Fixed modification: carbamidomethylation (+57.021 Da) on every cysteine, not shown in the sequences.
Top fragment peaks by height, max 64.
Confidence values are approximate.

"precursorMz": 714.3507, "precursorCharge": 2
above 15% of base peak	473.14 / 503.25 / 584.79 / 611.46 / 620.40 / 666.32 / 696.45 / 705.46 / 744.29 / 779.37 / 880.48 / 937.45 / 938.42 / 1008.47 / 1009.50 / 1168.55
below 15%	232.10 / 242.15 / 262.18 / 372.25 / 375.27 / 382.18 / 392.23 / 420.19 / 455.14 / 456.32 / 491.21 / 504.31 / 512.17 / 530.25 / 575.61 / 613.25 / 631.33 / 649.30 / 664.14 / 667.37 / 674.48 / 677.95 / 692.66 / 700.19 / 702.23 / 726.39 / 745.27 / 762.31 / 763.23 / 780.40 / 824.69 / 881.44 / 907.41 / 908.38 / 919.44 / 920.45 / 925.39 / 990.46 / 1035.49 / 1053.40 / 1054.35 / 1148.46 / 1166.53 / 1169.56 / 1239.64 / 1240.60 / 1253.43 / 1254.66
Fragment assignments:
m/z 262.18: y2
m/z 375.27: y3
m/z 503.25: y4
m/z 666.32: y5
m/z 779.37: y6
m/z 880.48: y7
m/z 937.45: y8
m/z 1008.47: y9
m/z 1168.55: y10
m/z 584.79: y10 2+
m/z 1239.64: y11
m/z 620.40: y11 2+
m/z 420.19: b4
m/z 491.21: b5
m/z 762.31: b8
m/z 925.39: b9
m/z 1053.40: b10
m/z 1166.53: b11
m/z 1253.43: b12
m/z 919.44: y8-H2O
m/z 990.46: y9-H2O
m/z 611.46: y11-H2O 2+
m/z 242.15: b3-H2O
m/z 473.14: b5-H2O
m/z 530.25: b6-H2O
m/z 631.33: b7-H2O
m/z 744.29: b8-H2O
m/z 907.41: b9-H2O
m/z 1035.49: b10-H2O
m/z 1148.46: b11-H2O
m/z 232.10: a3
m/z 392.23: a4
m/z 649.30: b7 or y5-NH3
m/z 705.46: prec-H2O 2+
m/z 504.31: y4 isotope
m/z 667.37: y5 isotope
m/z 745.27: b8-H2O isotope
m/z 763.23: b8 isotope
m/z 780.40: y6 isotope
m/z 881.44: y7 isotope
m/z 938.42: y8 isotope
m/z 1009.50: y9 isotope
m/z 1054.35: b10 isotope
m/z 1169.56: y10 isotope
m/z 1240.60: y11 isotope
Ranking:
1. TSACAGTLYQLSR, probability 99%
Modified residues: only the fixed ones; Explained intensity: 88%; From protein: Glutathione S-transferase 3, mitochondrial (A0A8W8KKF6); Residues: 89-101

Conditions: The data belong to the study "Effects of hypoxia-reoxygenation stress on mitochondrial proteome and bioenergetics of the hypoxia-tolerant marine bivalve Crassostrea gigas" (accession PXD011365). This sample is of Magallana gigas origin. Protein cleavage by trypsin. Fragment m/z values are accurate only to about 0.5.